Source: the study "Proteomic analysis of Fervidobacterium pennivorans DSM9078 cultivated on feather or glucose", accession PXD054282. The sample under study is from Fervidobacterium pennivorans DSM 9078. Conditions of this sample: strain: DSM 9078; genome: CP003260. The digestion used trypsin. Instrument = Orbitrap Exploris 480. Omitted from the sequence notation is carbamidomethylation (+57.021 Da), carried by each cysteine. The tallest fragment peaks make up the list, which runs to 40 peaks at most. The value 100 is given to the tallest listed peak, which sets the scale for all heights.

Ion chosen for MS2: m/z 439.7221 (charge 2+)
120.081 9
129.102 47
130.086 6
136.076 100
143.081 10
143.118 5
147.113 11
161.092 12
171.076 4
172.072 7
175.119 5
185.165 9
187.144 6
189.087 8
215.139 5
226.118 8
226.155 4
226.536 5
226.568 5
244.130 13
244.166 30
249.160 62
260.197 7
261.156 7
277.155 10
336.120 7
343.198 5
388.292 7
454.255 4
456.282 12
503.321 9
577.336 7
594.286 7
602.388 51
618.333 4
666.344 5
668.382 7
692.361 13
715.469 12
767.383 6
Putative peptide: NGIGEFNK
Assignment confidence: 90%
Chemical formula: C38H59N11O13
Precursor error: +0.3 ppm
Backbone bonds with an ion: 4 of 7
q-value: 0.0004
Protein: Phytoene dehydrogenase-like oxidoreductase (Ferpe_1066, H9UCD0)
Taxon: Fervidobacterium pennivorans
Residues the ladder does not order: N1-G2, G4-F6
Annotation:
120.081 9 imm. F
129.102 47 y1-H2O
130.086 6 y1-NH3
136.076 100 none
143.081 10 none
143.118 5 none
147.113 11 y1
161.092 12 none
171.076 4 none
172.072 7 b2
175.119 5 none
185.165 9 none
187.144 6 none
189.087 8 none
215.139 5 none
226.118 8 none
226.155 4 none
226.536 5 none
226.568 5 none
244.130 13 y2-NH3
244.166 30 none
249.160 62 none
260.197 7 none
261.156 7 y2
277.155 10 none
336.120 7 none
343.198 5 none
388.292 7 none
454.255 4 none
456.282 12 none
503.321 9 none
577.336 7 none
594.286 7 y5
602.388 51 none
618.333 4 none
666.344 5 none
668.382 7 none
692.361 13 none
715.469 12 none
767.383 6 none
Likely also present: YIVDKLK/2 at m/z 439.77, with y2 260.197, b2 277.155, y3 388.292, y4 503.321, y5 602.388, y6 715.469